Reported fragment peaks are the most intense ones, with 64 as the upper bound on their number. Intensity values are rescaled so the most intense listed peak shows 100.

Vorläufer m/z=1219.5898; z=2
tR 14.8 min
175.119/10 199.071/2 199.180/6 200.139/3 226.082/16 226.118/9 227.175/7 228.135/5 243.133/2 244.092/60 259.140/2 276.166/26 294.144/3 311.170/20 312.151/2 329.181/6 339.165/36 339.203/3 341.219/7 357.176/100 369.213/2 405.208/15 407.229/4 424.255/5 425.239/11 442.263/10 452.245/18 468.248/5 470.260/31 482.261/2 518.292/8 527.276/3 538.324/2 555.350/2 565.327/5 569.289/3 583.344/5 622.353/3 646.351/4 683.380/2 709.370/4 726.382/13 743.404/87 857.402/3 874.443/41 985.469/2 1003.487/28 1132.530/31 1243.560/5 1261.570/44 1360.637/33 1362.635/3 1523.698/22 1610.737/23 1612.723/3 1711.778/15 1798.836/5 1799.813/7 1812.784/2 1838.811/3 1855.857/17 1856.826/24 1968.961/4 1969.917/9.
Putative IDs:
1. ENLLIGSTSYVEEEMPQIETR	very strong
Chemical formula: C104H168N26O39S
Precursor error: -1.3 ppm
Bond coverage: 18 of 20
Measured neutral mass: 2437.165 Da
Ion assignments: 175.119 (y1) | 199.180 (internal-LL-CO) | 200.139 (internal-NL-CO) | 226.082 (b2-H2O) | 226.118 (internal-PQ) | 227.175 (internal-LL) | 228.135 (internal-NL) | 243.133 (internal-IE) | 244.092 (b2) | 259.140 (y2-NH3) | 276.166 (y2) | 329.181 (a3) | 339.165 (b3-H2O) | 339.203 (internal-PQI) | 341.219 (internal-NLL) | 357.176 (b3) | 405.208 (y3) | 442.263 (a4) | 452.245 (b4-H2O) | 468.248 (internal-PQIE) | 470.260 (b4) | 518.292 (y4) | 555.350 (a5) | 569.289 (internal-PQIET) | 583.344 (b5) | 622.353 (b6-H2O) | 646.351 (y5) | 726.382 (y6-NH3) | 743.404 (y6) | 874.443 (y7) | 985.469 (y8-H2O) | 1003.487 (y8) | 1132.530 (y9) | 1243.560 (y10-H2O) | 1261.570 (y10) | 1360.637 (y11) | 1523.698 (y12) | 1610.737 (y13) | 1711.778 (y14) | 1838.811 (y16-NH3)

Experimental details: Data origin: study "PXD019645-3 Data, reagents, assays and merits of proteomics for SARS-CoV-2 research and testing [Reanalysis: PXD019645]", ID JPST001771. Proteins were proteolysed with trypsin. Instrument of acquisition: Orbitrap Fusion Lumos.